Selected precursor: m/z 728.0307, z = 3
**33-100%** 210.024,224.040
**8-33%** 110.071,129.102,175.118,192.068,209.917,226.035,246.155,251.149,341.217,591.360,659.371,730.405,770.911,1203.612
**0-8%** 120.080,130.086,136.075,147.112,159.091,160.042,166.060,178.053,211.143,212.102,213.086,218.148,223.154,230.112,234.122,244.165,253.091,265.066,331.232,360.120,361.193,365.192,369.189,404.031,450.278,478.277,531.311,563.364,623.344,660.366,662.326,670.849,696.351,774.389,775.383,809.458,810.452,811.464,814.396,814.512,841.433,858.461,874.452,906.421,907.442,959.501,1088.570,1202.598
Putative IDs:
#1 GVAHILPDM(+15.99)SGETQAGAAELAK: 0.99
Modified residues: oxidation on M9 | Elemental formula: C92H152N26O33S | Monoisotopic mass: 2181.0736 Da | Matched intensity: 23% | Cleavages seen: 12 of 21 | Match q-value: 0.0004 | Residues whose order the peaks leave open: G1-H4, P7-G11, G16-A17, A18-E19
Ion assignments: immonium H = 110.071, a2 = 129.102, y1-NH3 = 130.086, y1 = 147.112, y2 = 218.148, y3 = 331.232, internal-PDM(+15.99) = 360.120, b4 = 365.192, a5 = 450.278, b5 = 478.277, y5 = 531.311, a6 = 563.364, b6 = 591.360, y7 = 659.371, y8 = 730.405, y9-NH3 = 841.433, y9 = 858.461, y10 = 959.501, y11 = 1088.570

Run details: Protease: trypsin. The experiment used Q Exactive HF as its mass spectrometer.